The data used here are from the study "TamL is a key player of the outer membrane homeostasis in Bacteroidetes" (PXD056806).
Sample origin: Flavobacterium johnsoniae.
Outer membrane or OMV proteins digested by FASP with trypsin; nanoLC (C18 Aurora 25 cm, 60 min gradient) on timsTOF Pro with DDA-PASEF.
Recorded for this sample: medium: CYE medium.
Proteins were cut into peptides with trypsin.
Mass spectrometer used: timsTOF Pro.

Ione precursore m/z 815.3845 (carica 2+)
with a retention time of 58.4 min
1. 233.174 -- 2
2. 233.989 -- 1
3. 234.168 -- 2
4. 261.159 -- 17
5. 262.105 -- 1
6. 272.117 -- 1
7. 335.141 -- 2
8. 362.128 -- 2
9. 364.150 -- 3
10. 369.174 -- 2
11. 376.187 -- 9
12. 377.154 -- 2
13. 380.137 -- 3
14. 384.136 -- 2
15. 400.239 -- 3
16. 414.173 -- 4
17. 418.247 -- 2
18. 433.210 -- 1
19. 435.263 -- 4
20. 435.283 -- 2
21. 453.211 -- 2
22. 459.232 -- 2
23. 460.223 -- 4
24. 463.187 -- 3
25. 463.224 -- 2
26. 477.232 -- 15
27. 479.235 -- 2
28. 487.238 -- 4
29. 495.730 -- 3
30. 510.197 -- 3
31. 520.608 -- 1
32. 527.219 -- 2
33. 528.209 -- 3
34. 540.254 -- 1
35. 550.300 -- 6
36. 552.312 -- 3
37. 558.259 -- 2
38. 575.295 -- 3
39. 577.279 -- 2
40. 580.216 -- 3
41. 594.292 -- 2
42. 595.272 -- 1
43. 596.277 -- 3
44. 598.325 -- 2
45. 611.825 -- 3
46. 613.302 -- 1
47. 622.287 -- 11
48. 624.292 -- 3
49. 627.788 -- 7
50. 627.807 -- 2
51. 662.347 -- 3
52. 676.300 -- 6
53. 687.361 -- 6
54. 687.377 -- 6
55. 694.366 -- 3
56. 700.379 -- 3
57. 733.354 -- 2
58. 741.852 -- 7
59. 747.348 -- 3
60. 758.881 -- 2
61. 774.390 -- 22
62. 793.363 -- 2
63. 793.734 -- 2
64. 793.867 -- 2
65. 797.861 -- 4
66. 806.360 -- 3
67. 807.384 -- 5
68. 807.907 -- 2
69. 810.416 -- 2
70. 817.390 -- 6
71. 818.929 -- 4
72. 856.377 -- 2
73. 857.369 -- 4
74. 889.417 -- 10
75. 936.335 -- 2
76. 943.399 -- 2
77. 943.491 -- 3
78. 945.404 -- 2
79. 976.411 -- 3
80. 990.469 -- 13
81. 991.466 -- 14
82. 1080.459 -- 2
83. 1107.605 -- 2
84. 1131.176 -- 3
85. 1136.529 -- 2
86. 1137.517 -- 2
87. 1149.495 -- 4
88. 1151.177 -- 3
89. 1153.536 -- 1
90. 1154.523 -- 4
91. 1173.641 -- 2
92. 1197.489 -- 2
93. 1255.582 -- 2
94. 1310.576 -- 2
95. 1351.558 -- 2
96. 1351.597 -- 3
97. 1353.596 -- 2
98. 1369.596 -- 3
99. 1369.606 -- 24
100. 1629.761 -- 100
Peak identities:
  550.300 y4
  687.361 y5
  774.390 y6
  889.417 y7
  990.469 y8
  495.730 y8^2
  1153.536 y9
  627.788 y10^2
  1369.606 y11
  741.852 y12^2
  261.159 b2
  376.187 b3
  477.232 b4
  856.377 b7
  943.399 b8
  1080.459 b9
  418.247 y3-NH3
  1351.597 y11-H2O
  676.300 y11-H2O^2
  459.232 b4-H2O
  622.287 b5-H2O
  806.360 precursor-H2O^2
  1629.761 precursor
  453.211 internal SHDI
  991.466 y8 isotope
Proposed sequence: FIDTYTDSHDIFR
Confidence in the match: secure
Mods: none; Formula: C74H104N18O24; Calculated monoisotopic mass: 1628.7471 Da; Error: +4.5 ppm; Backbone bonds with an ion: 9 of 12; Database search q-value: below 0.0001; From protein: Acyl carrier protein phosphodiesterase (SAMN05444388_11429, A0A1M5UK53); Location: 47-59